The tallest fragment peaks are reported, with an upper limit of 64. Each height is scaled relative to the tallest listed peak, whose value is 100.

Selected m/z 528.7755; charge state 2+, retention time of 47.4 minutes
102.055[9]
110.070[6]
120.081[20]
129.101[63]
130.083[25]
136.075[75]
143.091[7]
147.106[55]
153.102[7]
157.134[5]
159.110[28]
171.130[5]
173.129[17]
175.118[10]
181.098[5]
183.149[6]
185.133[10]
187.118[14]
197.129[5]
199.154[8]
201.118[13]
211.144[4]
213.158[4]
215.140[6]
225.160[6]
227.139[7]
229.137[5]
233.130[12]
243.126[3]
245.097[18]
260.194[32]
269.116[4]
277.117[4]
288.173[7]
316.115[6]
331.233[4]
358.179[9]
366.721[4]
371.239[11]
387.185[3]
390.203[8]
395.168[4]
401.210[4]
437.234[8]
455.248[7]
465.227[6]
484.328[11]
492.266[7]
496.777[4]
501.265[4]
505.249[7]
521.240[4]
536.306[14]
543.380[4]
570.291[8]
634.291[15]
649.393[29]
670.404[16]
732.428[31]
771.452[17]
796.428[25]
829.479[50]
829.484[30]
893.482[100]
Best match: YPM(+15.99)LFELK
Reliability: tentative
Other candidates: YPM(+15.99)LFEIK - tentative
Precursor neutral mass: 1055.536 Da
Assigned peaks (best match):
102.055 → imm(E)
120.081 → imm(F)
129.101 → y1-H2O
136.075 → imm(Y)
233.130 → a2
260.194 → y2
358.179 → int(PM(+15.99)L)
390.203 → y6-NH3^2+
496.777 → prec-CH4SO^2+
505.249 → int(PM(+15.99)LF)
521.240 → b4
536.306 → y4
634.291 → int(PM(+15.99)LFE)
649.393 → y5
732.428 → y6-CH4SO
796.428 → y6
829.479 → y7-CH4SO
893.482 → y7

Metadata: The proteins underwent trypsin digestion.